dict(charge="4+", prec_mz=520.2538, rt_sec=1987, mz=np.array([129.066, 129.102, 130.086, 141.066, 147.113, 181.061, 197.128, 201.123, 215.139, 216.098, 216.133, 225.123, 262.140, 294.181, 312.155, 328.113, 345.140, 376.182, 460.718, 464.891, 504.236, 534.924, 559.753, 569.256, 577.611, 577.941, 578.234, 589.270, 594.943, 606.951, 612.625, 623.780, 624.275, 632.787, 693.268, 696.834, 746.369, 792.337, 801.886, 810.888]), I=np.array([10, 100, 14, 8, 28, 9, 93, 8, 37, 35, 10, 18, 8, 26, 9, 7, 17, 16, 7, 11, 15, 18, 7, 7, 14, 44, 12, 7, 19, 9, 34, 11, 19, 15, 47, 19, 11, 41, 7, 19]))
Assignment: ELSQEVKQESKVDSDNDK
Conf.: 99%
Formula: C84H140N24O37; Calculated mass: 2076.9811 Da; Precursor error: +2.4 ppm; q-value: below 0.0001; From protein: La-related protein 1-like (LOC113508673, A0A7E5X2W4); Residues: 635-652; Organism: Trichoplusia ni; Precursor neutral mass: 2076.986 Da; Order taken from the database: E1-L2, S3-Q4, Q8-E9, D13-D15
Assignments: y1 at 147.113; y2 at 262.140; y3 at 376.182; y6 at 693.268; y7 at 792.337; y8²⁺ at 460.718; y9²⁺ at 504.236; y11²⁺ at 632.787; y12²⁺ at 696.834; y12³⁺ at 464.891; y13²⁺ at 746.369; y14²⁺ at 810.888; y16³⁺ at 612.625; y1-H2O at 129.102; y1-NH3 at 130.086; y10-H2O²⁺ at 559.753; y11-H2O²⁺ at 623.780; y11-NH3²⁺ at 624.275; y14-H2O²⁺ at 801.886; b2-H2O at 225.123; b3-H2O at 312.155; b5-H2O at 569.256; a2 at 215.139; LS internal at 201.123; SQ internal at 216.098; SK internal at 216.133; SQE internal at 345.140

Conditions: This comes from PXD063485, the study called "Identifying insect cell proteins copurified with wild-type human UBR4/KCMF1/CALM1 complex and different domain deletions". The sample was sourced from Trichoplusia ni. Sample conditions: strain: High Five cells; material: purified recombinant human UBR4/KCMF1/CALM1 complex with copurified insect proteins; extract: HisTrap affinity and size-exclusion purification. Peptides were produced with trypsin as the protease. Instrument: Orbitrap Exploris 480 (fragmentation by HCD).